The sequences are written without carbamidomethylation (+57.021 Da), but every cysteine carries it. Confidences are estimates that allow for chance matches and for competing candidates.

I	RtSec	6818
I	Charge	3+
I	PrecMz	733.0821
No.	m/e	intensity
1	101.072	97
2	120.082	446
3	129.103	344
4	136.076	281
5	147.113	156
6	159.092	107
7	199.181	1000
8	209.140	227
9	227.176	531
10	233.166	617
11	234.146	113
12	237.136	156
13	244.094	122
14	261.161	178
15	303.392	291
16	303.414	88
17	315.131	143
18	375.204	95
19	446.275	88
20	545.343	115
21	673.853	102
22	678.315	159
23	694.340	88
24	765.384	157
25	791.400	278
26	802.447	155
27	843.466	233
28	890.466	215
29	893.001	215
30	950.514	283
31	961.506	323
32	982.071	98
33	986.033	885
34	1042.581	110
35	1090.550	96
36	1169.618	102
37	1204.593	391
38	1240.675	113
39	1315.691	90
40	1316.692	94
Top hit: LLADVTLRPTLSDQEVSLAR
Estimated confidence: 90%
Also possible: none found
Modifications: none | Elemental formula: C95H165N27O32 | Theoretical neutral mass: 2196.2114 Da | Matched intensity: 42% | Bonds covered: 9 of 19 | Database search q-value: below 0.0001 | From protein: Mitochondrial-processing peptidase subunit alpha (Mppa, Q7K3W2) | Observed mass: 2196.224 Da | Residues whose order the peaks leave open: T6-R8, P9-D13, Q14-E15, S17-R20
Identified fragments: 101.072 Q immonium | 199.181 a2 | 227.176 b2 | 446.275 y4 | 545.343 y5 | 802.447 y7 | 843.466 y15 2+ | 893.001 y16 2+ | 950.514 y17 2+ | 986.033 y18 2+ | 1042.581 y19 2+ | 1315.691 y12 | 1316.692 y12 iso1

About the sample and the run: Organism of origin: Drosophila melanogaster. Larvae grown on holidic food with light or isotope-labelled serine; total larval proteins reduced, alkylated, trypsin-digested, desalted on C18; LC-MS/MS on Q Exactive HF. The protease used was trypsin. MS/MS fragmentation: HCD.